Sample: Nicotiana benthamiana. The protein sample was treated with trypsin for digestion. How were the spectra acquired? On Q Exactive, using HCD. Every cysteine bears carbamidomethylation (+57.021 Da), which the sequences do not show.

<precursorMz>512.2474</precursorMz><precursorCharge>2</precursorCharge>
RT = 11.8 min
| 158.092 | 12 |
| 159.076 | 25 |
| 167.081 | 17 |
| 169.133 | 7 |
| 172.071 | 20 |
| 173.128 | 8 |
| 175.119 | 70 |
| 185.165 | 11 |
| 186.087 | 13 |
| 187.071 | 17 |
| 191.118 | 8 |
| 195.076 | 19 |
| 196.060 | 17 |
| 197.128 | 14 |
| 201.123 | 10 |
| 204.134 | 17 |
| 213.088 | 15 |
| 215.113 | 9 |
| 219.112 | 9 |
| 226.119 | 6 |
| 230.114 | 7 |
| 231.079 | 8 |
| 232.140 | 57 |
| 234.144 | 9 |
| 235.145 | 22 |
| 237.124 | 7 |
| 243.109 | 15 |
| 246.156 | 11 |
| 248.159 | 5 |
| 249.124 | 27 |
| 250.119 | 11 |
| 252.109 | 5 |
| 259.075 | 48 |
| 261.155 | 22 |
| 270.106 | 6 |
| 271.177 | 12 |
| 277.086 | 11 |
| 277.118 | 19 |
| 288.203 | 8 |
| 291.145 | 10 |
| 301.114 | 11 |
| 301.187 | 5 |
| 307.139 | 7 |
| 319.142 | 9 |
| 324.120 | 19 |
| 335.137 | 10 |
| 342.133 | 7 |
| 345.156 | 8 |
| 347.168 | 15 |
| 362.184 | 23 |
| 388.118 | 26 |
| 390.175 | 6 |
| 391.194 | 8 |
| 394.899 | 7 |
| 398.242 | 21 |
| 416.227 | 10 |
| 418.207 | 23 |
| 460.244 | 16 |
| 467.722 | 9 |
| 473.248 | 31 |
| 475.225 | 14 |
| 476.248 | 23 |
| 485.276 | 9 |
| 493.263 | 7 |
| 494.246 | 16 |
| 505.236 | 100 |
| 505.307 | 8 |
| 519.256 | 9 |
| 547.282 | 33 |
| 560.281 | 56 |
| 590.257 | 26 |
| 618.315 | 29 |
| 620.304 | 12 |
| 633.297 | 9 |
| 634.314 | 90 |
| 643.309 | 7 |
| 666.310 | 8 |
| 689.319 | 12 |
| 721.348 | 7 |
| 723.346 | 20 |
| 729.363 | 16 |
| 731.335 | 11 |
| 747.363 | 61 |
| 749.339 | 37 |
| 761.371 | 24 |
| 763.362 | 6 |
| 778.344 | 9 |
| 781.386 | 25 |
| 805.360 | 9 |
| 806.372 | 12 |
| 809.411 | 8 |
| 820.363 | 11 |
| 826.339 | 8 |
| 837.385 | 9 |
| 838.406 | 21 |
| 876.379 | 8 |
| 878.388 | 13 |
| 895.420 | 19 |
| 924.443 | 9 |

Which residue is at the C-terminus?
K, that is, lysine.

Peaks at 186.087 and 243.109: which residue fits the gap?
Here the gap is 57.022, a match for glycine (G) with its residue mass of 57.021.

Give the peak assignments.
204.134 (y_2 +GK), 261.155 (y_3 +G), 476.248 (y_6 +SGA), 547.282 (y_7 +A), 634.314 (y_8 +S), 781.386 (y_9 +F), 391.194 (y_9(2+)), 838.406 (y_10 +G), 895.420 (y_11 +G), 186.087 (b_3 +AGG), 243.109 (b_4 +G), 390.175 (b_5 +F), 820.363 (b_11), 230.114 (y_6-NH3(2+)), 763.362 (y_9-H2O), 878.388 (y_11-NH3), 467.722 (y_12-H2O(2+)), 158.092 (a_3), 215.113 (a_4), 362.184 (a_5), 172.071 (int GGG), 319.142 (int GGGF)

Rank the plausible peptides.
AGGGFSASGAGGK
Est. probability: 99%

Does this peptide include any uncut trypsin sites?
None present.

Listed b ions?
b3, b4, b5 and b11.

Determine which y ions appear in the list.
y2, y3, y6, y7, y8, y9, y10 and y11.

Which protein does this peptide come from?
Sugar transport protein 13 (LOC104215490, A0A1U7VB64, Nicotiana sylvestris), residues 2 to 14; number of other genes with the same peptide: 2.